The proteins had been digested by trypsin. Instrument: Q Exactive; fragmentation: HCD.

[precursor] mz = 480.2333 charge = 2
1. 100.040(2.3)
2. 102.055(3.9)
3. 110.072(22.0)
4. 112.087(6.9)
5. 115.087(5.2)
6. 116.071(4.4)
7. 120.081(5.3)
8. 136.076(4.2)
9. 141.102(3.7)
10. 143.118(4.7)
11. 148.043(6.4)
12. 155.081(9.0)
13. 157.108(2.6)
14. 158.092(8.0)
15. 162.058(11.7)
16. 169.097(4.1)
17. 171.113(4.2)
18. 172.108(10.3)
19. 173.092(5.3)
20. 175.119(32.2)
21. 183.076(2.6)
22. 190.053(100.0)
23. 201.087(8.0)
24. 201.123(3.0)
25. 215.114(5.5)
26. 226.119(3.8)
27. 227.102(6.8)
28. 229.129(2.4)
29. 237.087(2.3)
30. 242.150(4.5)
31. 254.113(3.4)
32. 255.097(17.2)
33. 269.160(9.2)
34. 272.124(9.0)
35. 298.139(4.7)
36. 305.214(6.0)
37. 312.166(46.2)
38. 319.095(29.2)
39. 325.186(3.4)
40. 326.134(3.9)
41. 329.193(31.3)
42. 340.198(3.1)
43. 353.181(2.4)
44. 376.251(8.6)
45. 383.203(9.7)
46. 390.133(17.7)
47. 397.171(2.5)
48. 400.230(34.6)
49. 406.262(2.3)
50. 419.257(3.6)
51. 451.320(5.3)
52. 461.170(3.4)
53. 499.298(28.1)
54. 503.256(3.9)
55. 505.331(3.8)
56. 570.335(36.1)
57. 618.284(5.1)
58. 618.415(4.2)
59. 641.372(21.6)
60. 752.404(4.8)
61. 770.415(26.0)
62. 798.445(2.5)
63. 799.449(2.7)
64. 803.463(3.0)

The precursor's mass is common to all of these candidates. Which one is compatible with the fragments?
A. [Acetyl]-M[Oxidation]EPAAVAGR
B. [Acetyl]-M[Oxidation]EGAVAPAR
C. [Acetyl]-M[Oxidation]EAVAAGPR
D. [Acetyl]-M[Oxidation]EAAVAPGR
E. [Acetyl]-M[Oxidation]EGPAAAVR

It is D, [Acetyl]-M[Oxidation]EAAVAPGR.

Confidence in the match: near certain
Labelled peaks:
102.055	immonium E
112.087	immonium R-NH3
141.102	internal AP-CO
143.118	internal AV-CO
155.081	internal PG
157.108	y(1)-H2O
158.092	y(1)-NH3
162.058	a(1)
169.097	internal AP
171.113	internal AV
173.092	internal EA-CO
175.119	y(1)
183.076	internal EA-H2O
190.053	b(1)
201.087	internal EA
215.114	y(2)-NH3
226.119	internal APG
242.150	internal AAV
254.113	internal EAA-H2O
255.097	b(2)-CH4SO
272.124	internal EAA
312.166	y(3)-NH3
319.095	b(2)
325.186	internal VAPG
326.134	b(3)-CH4SO
329.193	y(3)
383.203	y(4)-NH3
390.133	b(3)
397.171	b(4)-CH4SO
400.230	y(4)
461.170	b(4)
499.298	y(5)
570.335	y(6)
641.372	y(7)
752.404	y(8)-H2O
770.415	y(8)